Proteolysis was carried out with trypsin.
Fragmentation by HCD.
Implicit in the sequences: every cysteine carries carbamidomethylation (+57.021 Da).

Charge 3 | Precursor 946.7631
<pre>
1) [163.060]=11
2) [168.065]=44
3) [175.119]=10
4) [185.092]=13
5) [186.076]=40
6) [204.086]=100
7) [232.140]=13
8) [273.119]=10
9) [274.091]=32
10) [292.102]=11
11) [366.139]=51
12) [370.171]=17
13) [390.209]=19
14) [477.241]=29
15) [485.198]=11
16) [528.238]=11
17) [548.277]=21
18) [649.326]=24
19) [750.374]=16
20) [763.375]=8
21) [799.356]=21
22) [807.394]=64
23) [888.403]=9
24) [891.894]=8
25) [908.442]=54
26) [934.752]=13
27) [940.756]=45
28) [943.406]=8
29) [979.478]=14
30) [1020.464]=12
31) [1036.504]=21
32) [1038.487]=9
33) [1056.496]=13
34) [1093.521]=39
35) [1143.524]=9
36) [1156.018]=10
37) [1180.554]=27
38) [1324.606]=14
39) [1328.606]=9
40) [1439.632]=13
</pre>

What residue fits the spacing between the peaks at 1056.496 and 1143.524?
The spacing of 87.028 matches serine (S), whose residue mass is 87.032.

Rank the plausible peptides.
- SAPSGQN[Deamidated]GVGSLSGQADGSSGGATGTTASGTGR (95%)

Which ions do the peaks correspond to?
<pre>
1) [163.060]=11 [?]
2) [168.065]=44 [?]
3) [175.119]=10 [y1]
4) [185.092]=13 [internal-PS]
5) [186.076]=40 [?]
6) [204.086]=100 [?]
7) [232.140]=13 [y2]
8) [273.119]=10 [internal-SGQ]
9) [274.091]=32 [?]
10) [292.102]=11 [?]
11) [366.139]=51 [?]
12) [370.171]=17 [internal-PSGQ]
13) [390.209]=19 [y4]
14) [477.241]=29 [y5]
15) [485.198]=11 [internal-PSGQN[Deamidated]]
16) [528.238]=11 [b6]
17) [548.277]=21 [y6]
18) [649.326]=24 [y7]
19) [750.374]=16 [y8]
20) [763.375]=8 [?]
21) [799.356]=21 [b9]
22) [807.394]=64 [y9]
23) [888.403]=9 [?]
24) [891.894]=8 [y21^2]
25) [908.442]=54 [y10]
26) [934.752]=13 [?]
27) [940.756]=45 [precursor-H2O^3]
28) [943.406]=8 [b11]
29) [979.478]=14 [y11]
30) [1020.464]=12 [y24^2]
31) [1036.504]=21 [y12]
32) [1038.487]=9 [b12-H2O]
33) [1056.496]=13 [b12]
34) [1093.521]=39 [y13]
35) [1143.524]=9 [b13]
36) [1156.018]=10 [y27^2]
37) [1180.554]=27 [y14]
38) [1324.606]=14 [y16]
39) [1328.606]=9 [b15]
40) [1439.632]=13 [y17]
</pre>

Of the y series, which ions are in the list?
y1, y2, y4, y5, y6, y7, y8, y9, y10, y11, y12, y13, y14, y16, y17, y21, y24 and y27.

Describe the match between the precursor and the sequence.
Calculation gives m/z 946.7626, hence an error of +0.5 ppm.